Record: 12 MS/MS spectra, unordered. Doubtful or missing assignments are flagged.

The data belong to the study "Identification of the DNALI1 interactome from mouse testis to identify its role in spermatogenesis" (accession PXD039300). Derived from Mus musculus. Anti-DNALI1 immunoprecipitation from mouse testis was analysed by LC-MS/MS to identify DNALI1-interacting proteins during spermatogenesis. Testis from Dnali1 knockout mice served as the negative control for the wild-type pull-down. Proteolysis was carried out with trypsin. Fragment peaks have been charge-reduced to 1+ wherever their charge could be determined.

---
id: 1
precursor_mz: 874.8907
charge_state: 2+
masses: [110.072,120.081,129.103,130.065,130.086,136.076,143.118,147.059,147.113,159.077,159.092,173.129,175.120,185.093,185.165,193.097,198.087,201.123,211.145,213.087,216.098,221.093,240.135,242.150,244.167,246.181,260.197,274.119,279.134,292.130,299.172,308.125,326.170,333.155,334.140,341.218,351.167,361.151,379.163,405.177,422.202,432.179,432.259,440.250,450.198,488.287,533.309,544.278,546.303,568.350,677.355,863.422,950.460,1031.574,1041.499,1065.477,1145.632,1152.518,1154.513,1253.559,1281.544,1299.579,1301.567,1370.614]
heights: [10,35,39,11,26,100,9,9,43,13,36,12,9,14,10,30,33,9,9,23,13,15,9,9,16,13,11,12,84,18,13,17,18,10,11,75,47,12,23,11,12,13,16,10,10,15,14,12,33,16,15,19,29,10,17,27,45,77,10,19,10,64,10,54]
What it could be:
1. ASGYAFSS[+27.9949]SWMNWVK, 0.85
2. something unlisted, 0.15
Intensity explained: 61%
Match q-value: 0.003
Fragment ions: imm F (120.081); y1-H2O (129.103); y1-NH3 (130.086); imm Y (136.076); y1 (147.113); b2 (159.077); imm W (159.092); internal GY-CO (193.097); b3-H2O (198.087); b3 (216.098); internal GY (221.093); y2 (246.181); internal SW (274.119); internal GYA (292.130); internal SGY (308.125); a4 (351.167); b4-H2O (361.151); b4 (379.163); a5 (422.202); b5-H2O (432.179); y3 (432.259); b5 (450.198); y4 (546.303); y5 (677.355); y6 (863.422); y7 (950.460); y8 (1065.477); y9 (1152.518); y10 (1299.579); y11 (1370.614)

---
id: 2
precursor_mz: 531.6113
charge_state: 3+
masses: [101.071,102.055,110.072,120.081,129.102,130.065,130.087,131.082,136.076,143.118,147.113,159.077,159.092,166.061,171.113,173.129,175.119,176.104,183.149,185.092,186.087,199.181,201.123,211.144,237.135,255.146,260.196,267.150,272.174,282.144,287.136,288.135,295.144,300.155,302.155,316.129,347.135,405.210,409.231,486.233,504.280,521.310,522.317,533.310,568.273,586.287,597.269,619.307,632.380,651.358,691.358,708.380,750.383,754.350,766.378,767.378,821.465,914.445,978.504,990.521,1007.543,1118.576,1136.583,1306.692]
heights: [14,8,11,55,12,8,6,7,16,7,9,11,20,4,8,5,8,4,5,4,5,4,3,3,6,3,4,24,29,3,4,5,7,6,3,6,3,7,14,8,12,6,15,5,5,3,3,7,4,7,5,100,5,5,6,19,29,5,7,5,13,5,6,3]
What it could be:
1. TGQGLEWIGEIHPR, 0.75
2. something unlisted, 0.25
Fragment ions: imm Q (101.071); imm E (102.055); imm H (110.072); a2 (131.082); internal GL-CO (143.118); b2 (159.077); imm W (159.092); internal GL (171.113); y1 (175.119); internal GQ (186.087); y2-NH3 (255.146); y2 (272.174); internal GLE-H2O (282.144); b3 (287.136); internal EW-CO (288.135); internal GLE (300.155); internal EW (316.129); y3 (409.231); internal GLEW (486.233); y8^2 (504.280); y4 (522.317); b6-H2O (568.273); b6 (586.287); y5 (651.358); y6-NH3 (691.358); y6 (708.380); b7-H2O (754.350); y7 (821.465); y8-NH3 (990.521); y8 (1007.543); y9-H2O (1118.576); y9 (1136.583); y11 (1306.692)

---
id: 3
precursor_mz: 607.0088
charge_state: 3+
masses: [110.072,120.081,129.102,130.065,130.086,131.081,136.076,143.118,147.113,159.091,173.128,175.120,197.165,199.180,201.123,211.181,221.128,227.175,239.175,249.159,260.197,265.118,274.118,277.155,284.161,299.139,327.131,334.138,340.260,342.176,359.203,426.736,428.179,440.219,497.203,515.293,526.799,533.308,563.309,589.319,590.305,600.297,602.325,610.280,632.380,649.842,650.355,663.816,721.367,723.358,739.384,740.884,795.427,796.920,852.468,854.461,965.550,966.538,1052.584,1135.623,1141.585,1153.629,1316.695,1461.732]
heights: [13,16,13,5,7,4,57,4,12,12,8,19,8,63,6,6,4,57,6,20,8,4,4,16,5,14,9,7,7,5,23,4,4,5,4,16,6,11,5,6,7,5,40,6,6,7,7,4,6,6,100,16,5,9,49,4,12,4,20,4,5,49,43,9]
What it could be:
1. LLIYYTSLLHSGVPSR, 0.75
2. something unlisted, 0.25
Fragment ions: imm H (110.072); imm Y (136.076); internal SL-CO (173.128); y1 (175.120); a2 (199.180); internal SL (201.123); y4-NH3^2 (221.128); b2 (227.175); internal IY-CO (249.159); internal YT (265.118); internal IY (277.155); internal VPS (284.161); internal YY-CO (299.139); internal YY (327.131); b3 (340.260); y3-NH3 (342.176); y3 (359.203); y8^2 (426.736); internal YYT (428.179); internal IYY (440.219); y5 (515.293); y10^2 (526.799); y6 (602.325); y12-H2O^2 (649.842); y7-H2O (721.367); y7 (739.384); y14^2 (796.920); y8 (852.468); b7 (854.461); y9 (965.550); y10 (1052.584); y11-H2O (1135.623); y11 (1153.629); y12 (1316.695)

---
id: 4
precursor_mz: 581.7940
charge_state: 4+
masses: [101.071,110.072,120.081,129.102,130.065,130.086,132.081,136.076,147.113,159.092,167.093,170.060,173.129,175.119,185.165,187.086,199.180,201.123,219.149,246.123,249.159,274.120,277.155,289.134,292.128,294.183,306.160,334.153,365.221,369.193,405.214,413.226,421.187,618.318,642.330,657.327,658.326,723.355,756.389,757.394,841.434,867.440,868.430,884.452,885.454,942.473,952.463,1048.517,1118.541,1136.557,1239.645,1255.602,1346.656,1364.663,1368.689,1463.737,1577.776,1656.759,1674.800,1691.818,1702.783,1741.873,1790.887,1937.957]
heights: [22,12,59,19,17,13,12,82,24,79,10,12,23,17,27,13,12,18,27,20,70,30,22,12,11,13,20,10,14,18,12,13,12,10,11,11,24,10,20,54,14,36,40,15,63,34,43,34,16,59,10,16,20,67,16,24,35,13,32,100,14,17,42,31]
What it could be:
1. ISWFVNNVEVH[+57.0215]TAQTQTHR, 0.75
2. something unlisted, 0.25
Fragment ions: imm Q (101.071); imm H (110.072); imm F (120.081); imm W (159.092); a2 (173.129); y1 (175.119); b2 (201.123); internal SW-CO (246.123); internal SW (274.120); internal WF-CO (306.160); internal WF (334.153); b3-H2O (369.193); y3 (413.226); internal SWF (421.187); y10^2 (618.318); y5 (642.330); y7 (841.434); y8 (942.473); y9-H2O (1118.541); y9 (1136.557); y11-H2O (1346.656); y11 (1364.663); y12 (1463.737); y13 (1577.776); y14-NH3 (1674.800); y14 (1691.818); y15 (1790.887); y16 (1937.957)

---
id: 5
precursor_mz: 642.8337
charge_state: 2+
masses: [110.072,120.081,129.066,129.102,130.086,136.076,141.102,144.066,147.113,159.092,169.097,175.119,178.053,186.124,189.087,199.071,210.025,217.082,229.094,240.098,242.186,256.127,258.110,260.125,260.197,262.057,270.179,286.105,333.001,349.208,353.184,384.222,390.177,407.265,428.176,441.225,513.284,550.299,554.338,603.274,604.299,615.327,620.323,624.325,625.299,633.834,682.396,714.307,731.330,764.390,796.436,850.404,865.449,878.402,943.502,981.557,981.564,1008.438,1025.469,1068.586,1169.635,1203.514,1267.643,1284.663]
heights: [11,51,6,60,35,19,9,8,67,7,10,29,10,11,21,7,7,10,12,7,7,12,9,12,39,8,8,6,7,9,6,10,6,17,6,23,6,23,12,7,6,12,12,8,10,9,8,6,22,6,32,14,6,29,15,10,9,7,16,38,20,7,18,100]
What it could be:
1. DTSK[+57.0215]NQFFLK, 0.90
Intensity explained: 63%
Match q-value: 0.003
Fragment ions: imm F (120.081); y1-H2O (129.102); y1-NH3 (130.086); y1 (147.113); a2 (189.087); b2-H2O (199.071); b2 (217.082); y2-H2O (242.186); y2 (260.197); b3-H2O (286.105); internal NQF (390.177); y3 (407.265); y4 (554.338); b5 (603.274); p-H2O^2 (633.834); y5 (682.396); b6-NH3 (714.307); b6 (731.330); y6 (796.436); a7 (850.404); b7 (878.402); y7 (981.557); b8-NH3 (1008.438); b8 (1025.469); y8 (1068.586); y9 (1169.635); p (1284.663)

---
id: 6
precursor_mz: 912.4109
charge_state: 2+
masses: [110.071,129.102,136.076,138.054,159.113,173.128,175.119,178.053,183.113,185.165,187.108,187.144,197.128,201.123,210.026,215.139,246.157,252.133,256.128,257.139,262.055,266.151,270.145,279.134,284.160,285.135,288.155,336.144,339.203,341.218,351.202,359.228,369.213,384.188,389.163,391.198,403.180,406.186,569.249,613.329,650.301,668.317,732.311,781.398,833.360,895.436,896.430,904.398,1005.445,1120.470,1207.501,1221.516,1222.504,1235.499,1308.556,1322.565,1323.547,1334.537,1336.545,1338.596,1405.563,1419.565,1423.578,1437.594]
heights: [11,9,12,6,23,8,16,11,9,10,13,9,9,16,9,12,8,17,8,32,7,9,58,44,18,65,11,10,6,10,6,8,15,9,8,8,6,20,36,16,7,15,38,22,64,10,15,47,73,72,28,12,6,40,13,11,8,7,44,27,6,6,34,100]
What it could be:
1. LSSVTTDDTATYYC[+57.0215]AR, 0.75
2. something unlisted, 0.25
Fragment ions: imm Y (136.076); internal SV-CO (159.113); a2 (173.128); y1 (175.119); b2-H2O (183.113); internal SV (187.108); b2 (201.123); y2 (246.157); b3-H2O (270.145); b3 (288.155); b4-H2O (369.213); y3-NH3 (389.163); y3 (406.186); y4 (569.249); y5 (732.311); y6 (833.360); y7 (904.398); y8 (1005.445); y9 (1120.470); y10 (1235.499); y11 (1336.545); y12 (1437.594)

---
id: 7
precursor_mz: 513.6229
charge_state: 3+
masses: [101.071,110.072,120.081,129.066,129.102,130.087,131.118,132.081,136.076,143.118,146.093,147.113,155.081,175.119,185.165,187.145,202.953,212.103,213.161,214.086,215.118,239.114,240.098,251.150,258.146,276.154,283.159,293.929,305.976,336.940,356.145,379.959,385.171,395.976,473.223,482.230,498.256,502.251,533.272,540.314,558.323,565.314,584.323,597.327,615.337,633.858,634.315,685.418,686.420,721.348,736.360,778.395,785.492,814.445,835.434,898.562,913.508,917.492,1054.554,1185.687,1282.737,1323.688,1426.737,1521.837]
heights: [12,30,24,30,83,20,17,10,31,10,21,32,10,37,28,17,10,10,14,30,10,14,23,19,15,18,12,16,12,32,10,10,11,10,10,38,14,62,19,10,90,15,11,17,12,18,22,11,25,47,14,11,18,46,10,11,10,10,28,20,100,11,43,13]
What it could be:
1. QQPGTELVKPGASVK, 0.99
Intensity explained: 37%
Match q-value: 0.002
Fragment ions: a1 (101.071); y1-H2O (129.102); y1-NH3 (130.087); y1 (147.113); b2-H2O (239.114); b2-NH3 (240.098); internal ASV (258.146); internal PGTE (385.171); internal PGTEL (498.256); y6-H2O (540.314); y6 (558.323); internal PGTELV (597.327); y7 (686.420); b7-H2O (736.360); y8 (785.492); b8-H2O (835.434); y9 (898.562); y12 (1185.687); y13 (1282.737)

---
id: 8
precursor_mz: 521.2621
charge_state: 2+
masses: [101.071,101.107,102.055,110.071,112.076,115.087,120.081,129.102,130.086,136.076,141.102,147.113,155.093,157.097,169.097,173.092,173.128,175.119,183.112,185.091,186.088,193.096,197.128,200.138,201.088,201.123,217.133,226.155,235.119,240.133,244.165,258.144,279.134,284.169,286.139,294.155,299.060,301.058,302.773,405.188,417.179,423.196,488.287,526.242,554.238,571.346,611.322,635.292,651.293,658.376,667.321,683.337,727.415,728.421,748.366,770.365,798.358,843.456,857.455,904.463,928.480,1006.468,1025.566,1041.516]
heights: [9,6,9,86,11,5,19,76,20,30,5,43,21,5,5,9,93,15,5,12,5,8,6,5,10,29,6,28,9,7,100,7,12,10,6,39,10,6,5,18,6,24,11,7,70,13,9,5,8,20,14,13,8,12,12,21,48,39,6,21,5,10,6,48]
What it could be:
1. HK[+27.9949]EMPFPK, 0.90
Intensity explained: 59%
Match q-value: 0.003
Protein: Beta-casein (CSN2, P02666)
Protein's organism: Bos taurus
Fragment ions: imm K (101.107); imm E (102.055); imm H (110.071); imm F (120.081); y1-H2O (129.102); y1-NH3 (130.086); y1 (147.113); y2-H2O (226.155); y2 (244.165); internal K[+27.9949]E-CO (258.144); internal K[+27.9949]E (286.139); b2 (294.155); b3-H2O (405.188); internal K[+27.9949]EM (417.179); b3 (423.196); y4 (488.287); a4 (526.242); b4 (554.238); b5 (651.293); y6 (748.366); a6 (770.365); b6 (798.358); y7 (904.463); p (1041.516)

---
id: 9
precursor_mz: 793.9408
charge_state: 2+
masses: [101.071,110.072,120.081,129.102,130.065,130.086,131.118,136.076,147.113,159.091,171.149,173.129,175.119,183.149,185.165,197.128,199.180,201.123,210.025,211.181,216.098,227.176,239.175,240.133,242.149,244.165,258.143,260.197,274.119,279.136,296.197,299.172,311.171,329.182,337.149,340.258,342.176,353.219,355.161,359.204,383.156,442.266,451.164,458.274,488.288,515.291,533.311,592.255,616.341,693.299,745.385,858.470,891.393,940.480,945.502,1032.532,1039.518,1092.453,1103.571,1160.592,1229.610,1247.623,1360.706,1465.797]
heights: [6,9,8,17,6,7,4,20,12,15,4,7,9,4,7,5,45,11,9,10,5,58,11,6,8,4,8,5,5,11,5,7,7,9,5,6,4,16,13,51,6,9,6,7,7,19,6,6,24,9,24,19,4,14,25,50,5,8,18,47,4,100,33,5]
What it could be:
1. LLISGASSLETGVPSR, 0.75
2. something unlisted, 0.25
Fragment ions: internal IS-CO (173.129); y1 (175.119); internal VP (197.128); a2 (199.180); internal IS (201.123); internal SGA (216.098); b2 (227.176); internal ISG-H2O (240.133); internal ISG (258.143); internal ISGA (329.182); b3 (340.258); y3-NH3 (342.176); y3 (359.204); y4 (458.274); y5 (515.291); y6 (616.341); y7 (745.385); y8 (858.470); y9 (945.502); y10 (1032.532); y11 (1103.571); y12 (1160.592); y13-H2O (1229.610); y13 (1247.623); y14 (1360.706)

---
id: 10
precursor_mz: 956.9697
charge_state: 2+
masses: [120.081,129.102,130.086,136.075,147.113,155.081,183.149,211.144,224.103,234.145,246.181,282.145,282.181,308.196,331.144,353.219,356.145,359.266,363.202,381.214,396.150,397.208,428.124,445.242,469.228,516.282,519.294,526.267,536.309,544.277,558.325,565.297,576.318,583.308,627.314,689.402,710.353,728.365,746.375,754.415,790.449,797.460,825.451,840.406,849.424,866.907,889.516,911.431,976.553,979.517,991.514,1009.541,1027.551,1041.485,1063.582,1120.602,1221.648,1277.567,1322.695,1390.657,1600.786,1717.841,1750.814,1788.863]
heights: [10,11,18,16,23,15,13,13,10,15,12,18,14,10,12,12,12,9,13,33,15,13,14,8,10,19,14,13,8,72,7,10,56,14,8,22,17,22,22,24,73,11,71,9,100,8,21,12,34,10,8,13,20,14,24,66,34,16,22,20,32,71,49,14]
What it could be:
1. NTPPILD[-18.0106]SDGTYFLYSK, 0.10
2. NTPPILDSD[-18.0106]GTYFLYSK, 0.10
3. NTPPILDSDGT[-18.0106]YFLYSK, 0.10
4. NTPPILDS[-18.0106]DGTYFLYSK, 0.05
5. something unlisted, 0.65
Too few site-determining ions to place the modification firmly.
Fragment ions (best match): imm F (120.081); y1-H2O (129.102); y1-NH3 (130.086); imm Y (136.075); y1 (147.113); y2 (234.145); y3 (397.208); y15^2 (849.424); y11 (1277.567); y12 (1390.657); y14 (1600.786)

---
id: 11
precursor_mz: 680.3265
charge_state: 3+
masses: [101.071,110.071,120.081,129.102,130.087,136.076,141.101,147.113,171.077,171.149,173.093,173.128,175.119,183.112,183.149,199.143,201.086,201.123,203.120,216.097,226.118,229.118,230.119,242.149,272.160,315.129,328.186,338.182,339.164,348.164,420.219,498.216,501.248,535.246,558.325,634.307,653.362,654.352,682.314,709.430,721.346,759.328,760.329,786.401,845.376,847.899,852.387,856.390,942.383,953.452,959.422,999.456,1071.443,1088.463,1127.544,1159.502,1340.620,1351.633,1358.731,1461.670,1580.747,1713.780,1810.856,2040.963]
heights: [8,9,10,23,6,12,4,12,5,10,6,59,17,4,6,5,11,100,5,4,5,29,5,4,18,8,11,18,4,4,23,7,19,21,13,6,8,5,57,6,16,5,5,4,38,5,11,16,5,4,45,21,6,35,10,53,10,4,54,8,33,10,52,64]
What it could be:
1. DIVMTQSHKFMSTSVGDR, 0.99
Intensity explained: 31%
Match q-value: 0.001
Fragment ions: imm Q (101.071); imm H (110.071); imm F (120.081); y1 (175.119); a2 (201.123); b2 (229.118); b3 (328.186); y7 (721.346); y8 (852.387); y15^2 (856.390); y9 (999.456); y10 (1127.544); y12 (1351.633); y14 (1580.747); y16 (1810.856)

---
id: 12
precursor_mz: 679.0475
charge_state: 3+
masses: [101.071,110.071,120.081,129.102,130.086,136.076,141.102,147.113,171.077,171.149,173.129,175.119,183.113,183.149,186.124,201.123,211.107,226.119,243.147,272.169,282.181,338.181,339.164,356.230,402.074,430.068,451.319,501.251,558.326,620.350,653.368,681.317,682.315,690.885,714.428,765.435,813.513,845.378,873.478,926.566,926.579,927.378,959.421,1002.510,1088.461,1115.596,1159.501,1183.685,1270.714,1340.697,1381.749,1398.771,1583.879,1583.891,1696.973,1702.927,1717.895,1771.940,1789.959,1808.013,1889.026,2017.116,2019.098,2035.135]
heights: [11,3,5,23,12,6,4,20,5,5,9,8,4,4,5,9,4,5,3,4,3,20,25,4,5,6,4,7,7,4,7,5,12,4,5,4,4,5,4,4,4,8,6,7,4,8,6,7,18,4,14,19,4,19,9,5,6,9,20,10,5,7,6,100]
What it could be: no peptide assigned